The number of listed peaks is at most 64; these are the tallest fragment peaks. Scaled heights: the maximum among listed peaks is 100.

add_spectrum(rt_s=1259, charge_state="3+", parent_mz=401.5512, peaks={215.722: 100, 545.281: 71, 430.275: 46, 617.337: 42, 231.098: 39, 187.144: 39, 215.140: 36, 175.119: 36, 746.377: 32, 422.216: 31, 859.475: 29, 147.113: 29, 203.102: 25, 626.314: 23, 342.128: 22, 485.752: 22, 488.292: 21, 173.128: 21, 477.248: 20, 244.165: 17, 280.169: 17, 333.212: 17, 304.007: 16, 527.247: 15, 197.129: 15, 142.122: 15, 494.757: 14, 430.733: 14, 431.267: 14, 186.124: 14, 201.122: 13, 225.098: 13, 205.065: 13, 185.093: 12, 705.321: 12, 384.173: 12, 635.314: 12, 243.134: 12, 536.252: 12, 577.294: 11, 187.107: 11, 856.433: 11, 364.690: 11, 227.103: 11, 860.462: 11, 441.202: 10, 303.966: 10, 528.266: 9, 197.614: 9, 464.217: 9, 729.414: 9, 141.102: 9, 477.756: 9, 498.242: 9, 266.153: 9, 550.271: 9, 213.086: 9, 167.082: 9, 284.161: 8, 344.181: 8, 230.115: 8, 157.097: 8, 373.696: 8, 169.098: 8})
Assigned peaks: {"y1": 147.113, "y3": 431.267, "y4": 488.292, "y5": 617.337, "y6": 746.377, "y6^2": 373.696, "y7": 859.475, "y8^2": 494.757, "y9^2": 545.281, "b2": 215.140, "b3": 344.181, "y6-18^2": 364.690, "y8-18^2": 485.752, "b2-18": 197.129, "a2": 187.144}
Proposed peptides:
* ITELEEGRQK: very strong, 99%
Calculated monoisotopic mass: 1201.6303 Da
Bonds covered: 8 of 9
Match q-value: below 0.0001
Species: Bos taurus

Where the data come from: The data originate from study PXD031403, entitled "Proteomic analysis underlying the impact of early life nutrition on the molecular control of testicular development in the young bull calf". Species of origin: Bos taurus. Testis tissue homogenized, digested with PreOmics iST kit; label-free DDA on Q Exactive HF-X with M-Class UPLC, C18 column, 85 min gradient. Sample conditions: material: testes parenchyma. Enzyme used for proteolysis: trypsin. The fragmentation method was HCD.